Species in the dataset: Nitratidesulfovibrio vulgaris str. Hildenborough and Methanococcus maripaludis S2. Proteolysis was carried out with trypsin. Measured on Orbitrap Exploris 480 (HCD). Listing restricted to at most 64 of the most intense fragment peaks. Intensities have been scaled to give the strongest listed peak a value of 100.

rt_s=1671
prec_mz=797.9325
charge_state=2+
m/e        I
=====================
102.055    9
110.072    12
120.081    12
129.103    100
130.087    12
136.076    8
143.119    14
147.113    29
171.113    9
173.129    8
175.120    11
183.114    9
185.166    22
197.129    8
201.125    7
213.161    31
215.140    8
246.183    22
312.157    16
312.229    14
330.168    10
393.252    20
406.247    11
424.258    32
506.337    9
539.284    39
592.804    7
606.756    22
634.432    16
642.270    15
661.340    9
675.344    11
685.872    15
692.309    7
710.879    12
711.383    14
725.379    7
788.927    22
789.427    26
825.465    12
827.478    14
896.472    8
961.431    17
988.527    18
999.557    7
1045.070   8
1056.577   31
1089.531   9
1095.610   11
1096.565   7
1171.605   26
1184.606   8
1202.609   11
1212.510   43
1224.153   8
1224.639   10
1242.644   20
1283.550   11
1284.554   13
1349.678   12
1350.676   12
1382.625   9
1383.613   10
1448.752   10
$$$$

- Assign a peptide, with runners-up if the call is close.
  [Gln->pyro-Glu]-QLKADGSYDKLFVK
Chance of being right: 99%
Competing matches: n/a

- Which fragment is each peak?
  147.113: y1
246.183: y2
393.252: y3
506.337: y4
634.432: y5
999.557: y8
1056.577: y9
1171.605: y10
1242.644: y11
685.872: y12++
424.258: b4
539.284: b5
961.431: b9
1089.531: b10
1202.609: b11
1349.678: b12
675.344: b12++
1448.752: b13
129.103: y1-H2O
130.087: y1-NH3
1224.639: y11-H2O
406.247: b4-H2O
1184.606: b11-H2O
592.804: b11-H2O++
197.129: a2
788.927: prec-H2O++
120.081: Imm-F
136.076: Imm-Y
789.427: prec-H2O++ isotope
1350.676: b12 isotope

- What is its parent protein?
  Glutamine ABC transporter, periplasmic glutamine-binding protein (glnH, Q72FV6, Nitratidesulfovibrio vulgaris), residues 227 to 240.